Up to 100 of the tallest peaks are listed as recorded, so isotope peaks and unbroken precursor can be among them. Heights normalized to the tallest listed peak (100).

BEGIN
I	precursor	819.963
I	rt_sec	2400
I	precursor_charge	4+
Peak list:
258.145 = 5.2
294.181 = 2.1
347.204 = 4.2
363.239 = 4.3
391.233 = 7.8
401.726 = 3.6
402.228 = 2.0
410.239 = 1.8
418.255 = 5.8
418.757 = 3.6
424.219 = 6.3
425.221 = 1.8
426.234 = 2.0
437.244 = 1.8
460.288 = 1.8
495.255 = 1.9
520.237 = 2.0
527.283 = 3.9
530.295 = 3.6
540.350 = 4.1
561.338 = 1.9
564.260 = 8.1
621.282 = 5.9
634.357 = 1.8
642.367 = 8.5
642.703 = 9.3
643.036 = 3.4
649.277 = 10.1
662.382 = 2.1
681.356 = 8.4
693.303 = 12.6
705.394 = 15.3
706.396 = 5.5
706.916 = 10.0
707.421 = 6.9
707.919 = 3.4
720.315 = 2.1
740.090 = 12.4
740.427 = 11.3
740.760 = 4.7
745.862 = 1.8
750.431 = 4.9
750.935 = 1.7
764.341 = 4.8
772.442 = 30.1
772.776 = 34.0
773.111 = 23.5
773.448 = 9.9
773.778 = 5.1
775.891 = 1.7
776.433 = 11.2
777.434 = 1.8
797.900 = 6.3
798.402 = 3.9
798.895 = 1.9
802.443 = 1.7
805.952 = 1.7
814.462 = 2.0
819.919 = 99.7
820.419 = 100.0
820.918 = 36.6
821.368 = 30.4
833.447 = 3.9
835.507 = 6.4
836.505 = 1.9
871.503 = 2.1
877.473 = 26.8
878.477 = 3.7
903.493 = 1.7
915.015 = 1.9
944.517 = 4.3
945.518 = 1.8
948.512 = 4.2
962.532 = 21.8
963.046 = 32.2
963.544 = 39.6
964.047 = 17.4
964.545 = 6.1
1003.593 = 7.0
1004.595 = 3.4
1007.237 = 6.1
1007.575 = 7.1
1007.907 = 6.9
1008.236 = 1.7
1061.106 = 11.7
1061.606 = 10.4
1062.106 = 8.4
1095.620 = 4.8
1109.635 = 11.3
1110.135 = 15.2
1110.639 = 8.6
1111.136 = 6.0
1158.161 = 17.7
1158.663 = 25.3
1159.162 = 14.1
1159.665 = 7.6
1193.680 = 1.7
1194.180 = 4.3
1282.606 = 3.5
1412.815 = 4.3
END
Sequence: SVAPPTQPLAPPPVPSLQSPPSKPAPPTPPAKK (very high, 99%)
PTMs: none
Elemental formula: C152H246N38O42
Theoretical neutral mass: 3275.8282 Da
Protein match: Translation initiation factor IF-2 (infB, P72689)
Taxon: Synechocystis sp.
Measured neutral mass: 3275.823 Da
Stretches of unproven order: S1-A3, P4-Q7, P8-L9, P13-V14, P15-L17, P20-K23, P24-A25, P26-T28, P29-K33
Annotated peaks: 258.145 -> b3; 294.181 -> int PPV; 391.233 -> int PPPV; 410.239 -> int QPLA; 418.255 -> y8^2; 418.757 -> y8^2 13C; 424.219 -> int PPTQ; 425.221 -> int PPTQ 13C; 426.234 -> int PSLQ; 540.350 -> y5; 634.357 -> int PPTQPL; 642.367 -> y19^3; 642.703 -> y19^3 13C; 643.036 -> y19^3 13C2; 681.356 -> b7; 706.916 -> y14^2; 707.421 -> y14^2 13C; 707.919 -> y14^2 13C2; 740.090 -> y22^3; 740.427 -> y22^3 13C; 740.760 -> y22^3 13C2; 750.431 -> y15^2; 750.935 -> y15^2 13C; 772.442 -> y23^3; 772.776 -> y23^3 13C; 773.111 -> y23^3 13C2; 773.448 -> y23^3 13C3; 805.952 -> y16-NH3^2; 814.462 -> y16^2; 835.507 -> y8; 836.505 -> y8 13C; 944.517 -> b10-H2O; 945.518 -> b10-H2O 13C; 962.532 -> b10; 963.046 -> y19^2; 963.544 -> y19^2 13C; 964.047 -> y19^2 13C2; 964.545 -> y19^2 13C3; 1003.593 -> y10; 1004.595 -> y10 13C; 1007.237 -> y30^3; 1007.575 -> y30^3 13C; 1007.907 -> y30^3 13C2; 1008.236 -> y30^3 13C3; 1061.106 -> y21^2; 1061.606 -> y21^2 13C; 1062.106 -> y21^2 13C2; 1109.635 -> y22^2; 1110.135 -> y22^2 13C; 1110.639 -> y22^2 13C2; 1111.136 -> y22^2 13C3; 1158.161 -> y23^2; 1158.663 -> y23^2 13C; 1159.162 -> y23^2 13C2; 1159.665 -> y23^2 13C3; 1193.680 -> y24^2; 1194.180 -> y24^2 13C; 1412.815 -> y14

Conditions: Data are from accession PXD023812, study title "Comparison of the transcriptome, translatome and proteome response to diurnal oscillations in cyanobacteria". Sample source (organism): Synechocystis sp. PCC 6803 substr. GT-I. Experimental condition: strain: PCC 6803 substrain GT-I; material: cells; medium: BG-11; setting: turbidostat photobioreactor, artificial day-night light regime, 7% CO2. Cleaved with trypsin. Peptides were fragmented with HCD and the spectra were recorded on Q Exactive HF.